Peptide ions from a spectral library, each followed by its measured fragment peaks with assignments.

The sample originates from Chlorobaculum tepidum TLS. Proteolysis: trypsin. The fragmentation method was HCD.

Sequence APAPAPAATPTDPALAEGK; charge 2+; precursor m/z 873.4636
181.757(60)
186.123(168) = y2-H2O
196.986(59)
199.068(48)
200.103(654)
204.134(181) = y2
214.119(136)
222.123(191) = b3-H2O
229.695(60)
240.134(552) = b3
245.076(90)
256.201(91)
257.125(62)
258.144(193)
266.150(143) = internal-PAP
268.165(70)
276.155(425)
280.904(66)
284.123(83) = internal-DPA
285.157(79)
286.140(97)
296.160(69)
299.173(64)
311.169(81) = internal-APAA
313.187(224)
323.171(141)
327.166(153)
337.187(327) = b4
341.181(117) = internal-PAAT
353.182(71)
355.233(93)
363.092(70)
370.208(478)
373.172(124)
380.229(150) = a5
391.182(649)
399.224(366)
404.213(137) = y4
408.225(277) = b5
415.182(107) = internal-TPTD
429.547(63)
438.271(97)
455.297(194)
483.293(231)
504.266(278)
528.268(78)
561.288(931)
580.307(92)
598.319(318)
658.317(118)
666.348(73)
674.372(1000)
685.388(662) = y7
758.282(68)
774.350(91)
785.404(84)
802.428(111)
838.429(86)
845.474(118)
855.459(97)
998.516(547) = y10
1099.568(178) = y11
1170.599(132) = y12
1338.686(223) = y14
Confidence: 0.90